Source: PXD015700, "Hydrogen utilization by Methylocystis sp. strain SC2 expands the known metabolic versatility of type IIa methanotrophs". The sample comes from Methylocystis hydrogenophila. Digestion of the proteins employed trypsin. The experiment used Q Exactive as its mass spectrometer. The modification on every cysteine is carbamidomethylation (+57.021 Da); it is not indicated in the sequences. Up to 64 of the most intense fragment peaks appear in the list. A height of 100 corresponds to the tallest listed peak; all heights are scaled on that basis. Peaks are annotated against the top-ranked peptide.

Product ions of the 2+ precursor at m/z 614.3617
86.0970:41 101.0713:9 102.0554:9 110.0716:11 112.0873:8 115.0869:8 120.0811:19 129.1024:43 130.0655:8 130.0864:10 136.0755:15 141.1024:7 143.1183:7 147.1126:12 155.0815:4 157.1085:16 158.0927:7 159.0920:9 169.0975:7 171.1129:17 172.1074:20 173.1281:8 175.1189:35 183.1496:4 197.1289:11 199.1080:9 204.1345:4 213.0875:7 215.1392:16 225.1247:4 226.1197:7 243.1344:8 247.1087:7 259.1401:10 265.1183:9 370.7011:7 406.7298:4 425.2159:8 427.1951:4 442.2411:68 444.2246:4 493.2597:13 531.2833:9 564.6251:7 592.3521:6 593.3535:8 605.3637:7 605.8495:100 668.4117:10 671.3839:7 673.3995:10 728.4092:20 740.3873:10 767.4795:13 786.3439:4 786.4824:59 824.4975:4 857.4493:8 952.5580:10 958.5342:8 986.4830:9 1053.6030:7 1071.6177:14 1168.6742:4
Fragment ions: 605.85 -> parent-NH3++, 442.24 -> b4, 786.48 -> y7, 86.10 -> immonium L/I, 175.12 -> y1, 171.11 -> internal LG, 157.11 -> y1-H2O, 1071.62 -> y10, 767.48 -> b7, 673.40 -> y6, 259.14 -> y2-NH3, 952.56 -> b9, 101.07 -> immonium Q, 425.22 -> b4-NH3, 958.53 -> y9, 112.09 -> immonium R-NH3, 158.09 -> y1-NH3, 1053.60 -> b10, 605.36 -> parent-H2O++, 143.12 -> internal LG-CO, 444.22 -> y4-NH3, 824.50 -> b8
First choice: RLGDIVIGQTR, secure, 98%
PTMs: none; Calculated mass: 1226.7095 Da; Explained intensity: 53%; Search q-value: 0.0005; Protein match: Formate--tetrahydrofolate ligase (fhs, A0A3G8M752); Position in protein: 239-249; Precursor neutral mass: 1226.709 Da; Order taken from the database: G3-D4, V6-I7